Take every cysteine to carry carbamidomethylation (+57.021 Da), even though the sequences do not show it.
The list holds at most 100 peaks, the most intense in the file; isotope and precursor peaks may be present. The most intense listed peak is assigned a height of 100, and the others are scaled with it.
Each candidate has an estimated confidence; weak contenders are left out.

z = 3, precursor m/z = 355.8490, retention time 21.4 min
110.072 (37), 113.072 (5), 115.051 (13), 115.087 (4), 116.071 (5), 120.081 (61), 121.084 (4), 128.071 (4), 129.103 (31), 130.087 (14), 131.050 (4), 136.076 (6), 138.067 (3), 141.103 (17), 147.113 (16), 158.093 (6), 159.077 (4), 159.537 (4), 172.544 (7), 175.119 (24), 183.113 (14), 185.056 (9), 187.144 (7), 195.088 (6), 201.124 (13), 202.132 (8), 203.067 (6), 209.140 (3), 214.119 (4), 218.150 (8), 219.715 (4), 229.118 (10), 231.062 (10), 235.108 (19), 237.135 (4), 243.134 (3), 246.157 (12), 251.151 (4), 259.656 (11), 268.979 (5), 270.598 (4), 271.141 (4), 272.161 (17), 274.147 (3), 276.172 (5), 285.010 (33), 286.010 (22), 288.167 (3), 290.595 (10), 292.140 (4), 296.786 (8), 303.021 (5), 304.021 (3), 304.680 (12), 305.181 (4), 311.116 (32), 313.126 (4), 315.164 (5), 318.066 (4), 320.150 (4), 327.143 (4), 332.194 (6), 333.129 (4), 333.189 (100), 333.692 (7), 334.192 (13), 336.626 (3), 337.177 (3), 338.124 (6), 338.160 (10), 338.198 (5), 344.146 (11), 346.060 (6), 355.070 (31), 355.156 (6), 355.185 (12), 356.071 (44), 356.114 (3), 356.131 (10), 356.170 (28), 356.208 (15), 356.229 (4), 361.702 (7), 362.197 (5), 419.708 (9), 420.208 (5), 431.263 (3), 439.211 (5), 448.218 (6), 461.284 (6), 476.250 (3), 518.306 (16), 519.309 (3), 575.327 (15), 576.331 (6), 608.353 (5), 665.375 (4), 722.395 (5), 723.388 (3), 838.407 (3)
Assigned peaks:
  120.081 immonium F
  121.084 immonium F iso1
  158.093 y1-17
  175.119 y1
  201.124 a2
  229.118 b2
  246.157 y2
  288.167 y4(2+)
  333.189 y3
  334.192 y3 iso1
  344.146 b3
  361.702 y5(2+)
  575.327 y4
  576.331 y4 iso1
  722.395 y5
ID: LDDFK(gg)SAR
Confidence: 0.99
Mods: a diglycine remnant of ubiquitin on K5; Elemental formula: C45H72N14O16; Error: +0.1 ppm; Matched intensity: 28%; Backbone bonds with an ion: 6 of 7; Protein: RPA-related protein RADX (RADX, Q6NSI4); Protein positions: 739-746; Taxon: Homo sapiens; Residues the ladder does not order: L1-D2

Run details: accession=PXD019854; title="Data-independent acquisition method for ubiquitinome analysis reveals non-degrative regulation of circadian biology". organism=Homo sapiens. Recorded for this sample: strain: U2OS; material: cells; treatment: MG132 (proteasome inhibitor); dose: 10 µM; time: 4 h; medium: DMEM with 10% fetal bovine serum; extract: diGly (K-ε-GG) antibody enrichment; fraction: pool P2. Peptides were produced with trypsin as the protease. Note that the data were acquired on Q Exactive with HCD fragmentation.